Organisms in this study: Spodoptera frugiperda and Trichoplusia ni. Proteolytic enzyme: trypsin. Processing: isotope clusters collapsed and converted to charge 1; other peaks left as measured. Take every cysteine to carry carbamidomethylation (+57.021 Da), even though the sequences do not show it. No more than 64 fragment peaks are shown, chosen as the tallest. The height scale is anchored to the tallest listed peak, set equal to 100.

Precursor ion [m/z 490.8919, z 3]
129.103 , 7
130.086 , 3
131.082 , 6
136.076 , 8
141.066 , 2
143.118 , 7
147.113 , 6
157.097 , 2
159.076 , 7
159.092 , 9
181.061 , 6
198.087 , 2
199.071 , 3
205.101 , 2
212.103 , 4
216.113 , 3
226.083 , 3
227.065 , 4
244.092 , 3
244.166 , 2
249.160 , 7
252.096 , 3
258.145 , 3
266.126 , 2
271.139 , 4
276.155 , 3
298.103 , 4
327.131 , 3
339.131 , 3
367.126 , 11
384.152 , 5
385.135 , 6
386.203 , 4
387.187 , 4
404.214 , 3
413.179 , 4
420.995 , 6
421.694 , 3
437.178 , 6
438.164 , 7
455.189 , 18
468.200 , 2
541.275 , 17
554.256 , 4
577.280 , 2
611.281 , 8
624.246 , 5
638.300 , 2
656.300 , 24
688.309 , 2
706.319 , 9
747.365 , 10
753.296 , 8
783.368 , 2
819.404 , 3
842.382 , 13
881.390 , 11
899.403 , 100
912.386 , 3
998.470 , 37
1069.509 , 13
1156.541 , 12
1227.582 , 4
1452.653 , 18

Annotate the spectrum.
129.103 (y1-H2O+), 130.086 (y1-NH3+), 131.082 (internal-AS-CO), 141.066 (internal-AS-H2O), 147.113 (y1+), 157.097 (internal-VG), 159.076 (internal-AS), 159.092 (imm(W)), 226.083 (b2-H2O+), 227.065 (b2-NH3+), 244.092 (b2+), 258.145 (y2-H2O+), 266.126 (internal-HQ), 271.139 (y4++), 276.155 (y2+), 298.103 (b3-NH3+), 384.152 (b4-H2O+), 385.135 (b4-NH3+), 386.203 (y3-H2O+), 387.187 (y3-NH3+), 404.214 (y3+), 413.179 (y6-NH3++), 421.694 (y6++), 455.189 (b5-H2O+), 541.275 (y4+), 554.256 (b6-H2O+), 611.281 (b7-H2O+), 656.300 (y5+), 842.382 (y6+), 881.390 (y7-H2O+), 899.403 (y7+), 912.386 (b9-H2O+), 998.470 (y8+), 1069.509 (y9+), 1156.541 (y10+), 1227.582 (y11+)

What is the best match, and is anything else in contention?
QDASAVGWDHQEK 99%

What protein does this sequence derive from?
Src substrate cortactin isoform X1 (LOC118278106, A0A9R0DHL2, Spodoptera frugiperda), residues 237 to 249 (shared; other genes: 2).

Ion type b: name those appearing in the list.
b2.

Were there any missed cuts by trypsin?
The peptide contains none.

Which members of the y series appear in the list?
y1, y2, y3, y4, y5, y6, y7, y8, y9, y10 and y11.